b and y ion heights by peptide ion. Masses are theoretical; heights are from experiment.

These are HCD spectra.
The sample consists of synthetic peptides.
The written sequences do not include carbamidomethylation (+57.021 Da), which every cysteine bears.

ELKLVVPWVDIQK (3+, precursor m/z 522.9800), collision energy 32
[147.113,90] "y1"
[275.171,130] "y2"
[301.679,20] "y5²⁺"
[371.229,70] "b3"
[388.255,210] "y3"
[390.255,30] "b7²⁺"
[443.245,999] "y7²⁺"
[484.313,140] "b4"
[503.282,380] "y4"
[583.381,519] "b5"
[602.351,749] "y5"
[682.450,330] "b6"
[779.503,30] "b7"
[788.430,529] "y6"
[885.483,709] "y7"
[965.582,30] "b8"

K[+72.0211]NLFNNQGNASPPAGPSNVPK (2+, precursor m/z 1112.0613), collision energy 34
[147.113,33] "y1"
[244.166,235] "y2"
[315.166,268] "b2"
[343.234,28] "y3"
[428.250,255] "b3"
[457.277,32] "y4"
[575.319,45] "b4"
[641.362,115] "y6"
[689.362,34] "b5"
[698.383,123] "y7"
[803.405,33] "b6"
[866.473,117] "y9"
[963.526,999] "y10"
[1050.558,173] "y11"
[1121.595,60] "y12"
[1173.565,20] "b10"
[1235.638,42] "y13"
[1260.597,20] "b11"
[1292.659,119] "y14"
[1648.804,36] "y17"

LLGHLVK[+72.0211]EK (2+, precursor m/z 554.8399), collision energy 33
[147.113,278] "y1"
[227.175,283] "b2"
[276.155,186] "y2"
[284.197,72] "b3"
[413.245,539] "y6²⁺"
[421.256,192] "b4"
[441.756,854] "y7²⁺"
[476.271,545] "y3"
[498.298,614] "y8²⁺"
[534.340,163] "b5"
[575.340,584] "y4"
[633.408,140] "b6"
[688.424,798] "y5"
[825.483,141] "y6"
[833.524,66] "b7"
[882.504,999] "y7"
[962.567,45] "b8"
[995.588,102] "y8"

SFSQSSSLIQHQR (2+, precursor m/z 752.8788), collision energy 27
[175.119,150] "y1"
[235.108,460] "b2"
[303.178,240] "y2"
[440.236,450] "y3"
[568.295,679] "y4"
[592.313,290] "y10²⁺"
[635.829,999] "y11²⁺"
[681.379,500] "y5"
[709.363,140] "y12²⁺"
[881.495,450] "y7"
[937.463,140] "b9"
[968.527,649] "y8"
[1055.559,929] "y9"
[1183.618,200] "y10"
[1202.580,150] "b11"
[1270.650,310] "y11"

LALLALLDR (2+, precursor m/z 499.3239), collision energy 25
[175.119,40] "y1"
[185.128,480] "b2"
[290.146,70] "y2"
[298.213,539] "b3"
[350.721,20] "y6²⁺"
[403.230,170] "y3"
[407.263,150] "y7²⁺"
[411.297,110] "b4"
[442.782,10] "y8²⁺"
[482.334,100] "b5"
[516.314,360] "y4"
[587.351,999] "y5"
[595.418,40] "b6"
[700.435,599] "y6"
[813.519,490] "y7"
[884.556,140] "y8"

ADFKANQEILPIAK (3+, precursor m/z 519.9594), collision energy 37
[147.113,110] "y1"
[187.071,190] "b2"
[214.647,40] "y4²⁺"
[218.150,440] "y2"
[324.161,20] "b6²⁺"
[331.234,80] "y3"
[334.140,20] "b3"
[388.190,20] "b7²⁺"
[428.287,999] "y4"
[462.235,70] "b4"
[533.272,60] "b5"
[541.371,310] "y5"
[612.869,30] "y11²⁺"
[647.315,80] "b6"
[654.455,160] "y6"
[686.403,10] "y12²⁺"
[775.373,60] "b7"
[783.497,60] "y7"
[904.416,50] "b8"
[1025.599,20] "y9"
[1096.636,30] "y10"

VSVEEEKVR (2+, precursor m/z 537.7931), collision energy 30
[175.119,200] "y1"
[187.108,280] "b2"
[274.187,80] "y2"
[395.209,160] "y6²⁺"
[402.282,110] "y3"
[415.219,40] "b4"
[444.743,629] "y7²⁺"
[488.259,999] "y8²⁺"
[531.325,150] "y4"
[660.367,390] "y5"
[789.410,659] "y6"
[888.479,430] "y7"
[900.467,30] "b8"
[975.511,310] "y8"

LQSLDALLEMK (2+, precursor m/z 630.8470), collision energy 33
[147.113,222] "y1"
[242.150,596] "b2"
[278.153,303] "y2"
[329.182,165] "b3"
[407.196,207] "y3"
[520.280,312] "y4"
[628.330,20] "b6"
[633.364,139] "y5"
[704.401,290] "y6"
[819.428,364] "y7"
[932.512,181] "y8"
[1019.544,999] "y9"
[1147.603,52] "y10"

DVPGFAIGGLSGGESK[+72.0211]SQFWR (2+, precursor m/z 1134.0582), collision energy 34
[175.119,309] "y1"
[361.198,61] "y2"
[508.267,74] "y3"
[636.325,55] "y4"
[670.815,29] "y11²⁺"
[723.357,146] "y5"
[923.473,49] "y6"
[927.493,46] "b10"
[1010.505,165] "y7"
[1027.010,204] "y19²⁺"
[1139.548,54] "y8"
[1196.569,134] "y9"
[1253.591,360] "y10"
[1340.623,585] "y11"
[1453.707,106] "y12"
[1510.729,258] "y13"
[1567.750,999] "y14"
[1680.834,336] "y15"
[1751.871,146] "y16"

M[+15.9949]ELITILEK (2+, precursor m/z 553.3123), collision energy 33
[147.113,999] "y1"
[276.155,529] "y2"
[277.085,628] "b2"
[389.239,381] "y3"
[390.169,626] "b3"
[502.324,207] "y4"
[503.253,99] "b4"
[603.371,818] "y5"
[716.455,819] "y6"
[829.539,694] "y7"
[830.469,85] "b7"
[958.582,228] "y8"

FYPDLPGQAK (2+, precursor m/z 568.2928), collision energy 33
[147.113,137] "y1"
[218.150,48] "y2"
[311.139,84] "b2"
[346.208,20] "y3"
[403.230,56] "y4"
[413.227,535] "y8²⁺"
[494.759,18] "y9²⁺"
[500.283,999] "y5"
[613.367,393] "y6"
[728.394,301] "y7"
[825.446,896] "y8"
[918.436,13] "b8"
[988.510,14] "y9"

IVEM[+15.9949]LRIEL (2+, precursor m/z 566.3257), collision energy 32
[132.102,100] "y1"
[213.160,280] "b2"
[342.202,50] "b3"
[379.715,40] "b6²⁺"
[460.250,20] "y7²⁺"
[489.238,20] "b4"
[500.778,20] "b8²⁺"
[509.784,20] "y8²⁺"
[530.330,130] "y4"
[643.414,160] "y5"
[758.423,70] "b6"
[790.449,230] "y6"
[871.507,40] "b7"
[919.492,999] "y7"
[1000.550,50] "b8"
[1018.560,310] "y8"

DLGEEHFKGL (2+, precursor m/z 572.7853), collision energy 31
[132.102,200] "y1"
[189.123,260] "y2"
[229.118,609] "b2"
[286.140,200] "b3"
[317.218,260] "y3"
[365.698,40] "y6²⁺"
[415.182,90] "b4"
[430.219,50] "y7²⁺"
[458.730,809] "y8²⁺"
[464.287,260] "y4"
[478.727,50] "b8²⁺"
[507.238,140] "b9²⁺"
[515.272,470] "y9²⁺"
[544.225,40] "b5"
[601.346,250] "y5"
[681.284,160] "b6"
[730.388,260] "y6"
[828.352,130] "b7"
[859.431,90] "y7"
[916.452,999] "y8"
[956.447,80] "b8"
[1013.469,20] "b9"

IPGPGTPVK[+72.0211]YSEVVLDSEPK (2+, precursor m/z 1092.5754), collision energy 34
[147.113,126] "y1"
[211.144,74] "b2"
[244.166,999] "y2"
[268.166,33] "b3"
[373.208,28] "y3"
[422.240,27] "b5"
[460.240,262] "y4"
[523.287,87] "b6"
[541.798,28] "b10²⁺"
[575.267,142] "y5"
[688.351,140] "y6"
[699.369,28] "b13²⁺"
[719.409,61] "b8"
[787.420,120] "y7"
[831.435,80] "y14²⁺"
[881.959,18] "y15²⁺"
[886.488,57] "y8"
[919.525,100] "b9"
[958.996,105] "y17²⁺"
[987.507,73] "y18²⁺"
[1015.531,46] "y9"
[1036.033,267] "y19²⁺"
[1082.588,70] "b10"
[1102.563,179] "y10"
[1265.626,224] "y11"
[1298.663,88] "b12"
[1397.731,68] "b13"
[1465.742,166] "y12"
[1496.800,52] "b14"
[1564.810,36] "y13"
[1661.863,380] "y14"
[1724.911,22] "b16"
[1762.911,22] "y15"
[1916.985,17] "y17"
[1974.007,42] "y18"